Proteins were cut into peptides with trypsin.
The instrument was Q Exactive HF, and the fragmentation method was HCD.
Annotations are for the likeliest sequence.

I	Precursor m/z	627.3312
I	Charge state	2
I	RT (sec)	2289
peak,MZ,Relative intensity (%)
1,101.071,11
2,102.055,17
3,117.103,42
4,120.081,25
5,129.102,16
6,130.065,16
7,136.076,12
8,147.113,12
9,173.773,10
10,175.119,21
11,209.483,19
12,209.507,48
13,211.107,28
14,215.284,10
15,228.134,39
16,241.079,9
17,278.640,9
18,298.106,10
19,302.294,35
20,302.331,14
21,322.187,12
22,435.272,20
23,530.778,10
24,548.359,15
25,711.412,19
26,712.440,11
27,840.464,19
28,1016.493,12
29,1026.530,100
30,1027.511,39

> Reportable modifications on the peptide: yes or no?
No, nothing to report.

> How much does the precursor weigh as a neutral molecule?
Neutral mass = 2 × (m/z − 1.00728) = 1252.648 Da.

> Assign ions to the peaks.
y1 +R (175.119), y2 +F (322.187), y3 +L (435.272), y4 +I (548.359), y5 +Y (711.412), y6 +E (840.464), y8 +GE (1026.530), b2 +VQ (228.134), b2-17 (211.107), imm(Q) (101.071), imm(E) (102.055), imm(F) (120.081), imm(Y) (136.076)

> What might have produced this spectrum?
1. VQGEEYILFR	99%

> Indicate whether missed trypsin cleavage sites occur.
None present.

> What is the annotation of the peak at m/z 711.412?
It is y5 at m/z 711.412: the last 5 residues (YILFR), charge 1+.